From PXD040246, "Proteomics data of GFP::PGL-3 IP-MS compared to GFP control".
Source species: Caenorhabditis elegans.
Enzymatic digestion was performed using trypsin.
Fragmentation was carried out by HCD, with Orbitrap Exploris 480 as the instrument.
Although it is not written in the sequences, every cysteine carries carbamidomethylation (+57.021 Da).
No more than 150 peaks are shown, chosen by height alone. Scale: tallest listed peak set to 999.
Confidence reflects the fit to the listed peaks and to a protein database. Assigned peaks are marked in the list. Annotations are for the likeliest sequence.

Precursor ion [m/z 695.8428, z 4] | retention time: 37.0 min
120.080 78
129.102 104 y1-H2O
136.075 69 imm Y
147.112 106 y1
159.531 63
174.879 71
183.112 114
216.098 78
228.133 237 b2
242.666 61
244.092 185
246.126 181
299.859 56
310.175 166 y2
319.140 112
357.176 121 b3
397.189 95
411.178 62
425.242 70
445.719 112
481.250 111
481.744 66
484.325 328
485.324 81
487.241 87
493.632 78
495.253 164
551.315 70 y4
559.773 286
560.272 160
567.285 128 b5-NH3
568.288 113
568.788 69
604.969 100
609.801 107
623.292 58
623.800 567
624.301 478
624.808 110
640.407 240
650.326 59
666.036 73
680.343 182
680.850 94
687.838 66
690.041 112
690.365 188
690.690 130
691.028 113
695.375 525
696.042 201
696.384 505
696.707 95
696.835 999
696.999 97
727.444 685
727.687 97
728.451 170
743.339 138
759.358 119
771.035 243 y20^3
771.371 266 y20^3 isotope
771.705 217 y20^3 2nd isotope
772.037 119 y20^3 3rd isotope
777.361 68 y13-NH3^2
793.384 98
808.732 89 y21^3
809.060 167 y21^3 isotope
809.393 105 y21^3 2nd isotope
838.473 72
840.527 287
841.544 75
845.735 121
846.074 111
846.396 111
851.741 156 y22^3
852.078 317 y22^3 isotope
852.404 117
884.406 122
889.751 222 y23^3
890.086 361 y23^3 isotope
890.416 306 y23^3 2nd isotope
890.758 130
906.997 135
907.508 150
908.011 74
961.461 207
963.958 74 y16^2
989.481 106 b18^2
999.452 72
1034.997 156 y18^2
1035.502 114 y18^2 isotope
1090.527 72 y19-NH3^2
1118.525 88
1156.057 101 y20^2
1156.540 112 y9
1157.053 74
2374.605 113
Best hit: INEINQAADKLVEEGHSEHDQIYK
ID confidence: strong, 90%
Elemental formula: C119H186N34O43
Calculated mass: 2779.3413 Da
Share of listed intensity explained: 28%
Bond coverage: 11 of 23
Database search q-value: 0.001
Order not fixed by the main ion series: N5-Q6, D9-G15, H16-E18, H19-D20, Q21-I22